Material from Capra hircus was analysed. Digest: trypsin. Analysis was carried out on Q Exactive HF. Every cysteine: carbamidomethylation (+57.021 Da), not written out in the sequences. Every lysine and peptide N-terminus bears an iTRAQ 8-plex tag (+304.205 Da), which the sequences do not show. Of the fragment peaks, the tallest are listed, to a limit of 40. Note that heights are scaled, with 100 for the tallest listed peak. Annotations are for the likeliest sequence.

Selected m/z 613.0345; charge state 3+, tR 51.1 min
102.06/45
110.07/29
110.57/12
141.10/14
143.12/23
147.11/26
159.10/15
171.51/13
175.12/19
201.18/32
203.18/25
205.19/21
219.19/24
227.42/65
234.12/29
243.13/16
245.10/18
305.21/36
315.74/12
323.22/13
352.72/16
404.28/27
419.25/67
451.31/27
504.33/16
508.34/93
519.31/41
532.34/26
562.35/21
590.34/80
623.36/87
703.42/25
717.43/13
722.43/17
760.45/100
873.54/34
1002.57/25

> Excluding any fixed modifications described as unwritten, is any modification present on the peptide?
No, nothing to report.

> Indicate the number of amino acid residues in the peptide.
The peptide is 12 residues long.

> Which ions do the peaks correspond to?
y1 (451.31), y2 (508.34), y3 (623.36), y4 (722.43), b1 (404.28), b2 (519.31), b3 (590.34), b4 (703.42), b5 (760.45), b6 (873.54), b7 (1002.57), y4-H2O²⁺ (352.72), a3 (562.35), internal LE (243.13), immonium E (102.06), whole tag (305.21)

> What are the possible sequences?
{"VDAIGLEIVDGK": 0.99}

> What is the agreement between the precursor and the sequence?
Against the calculated m/z of 613.0345, the error is -0.1 ppm.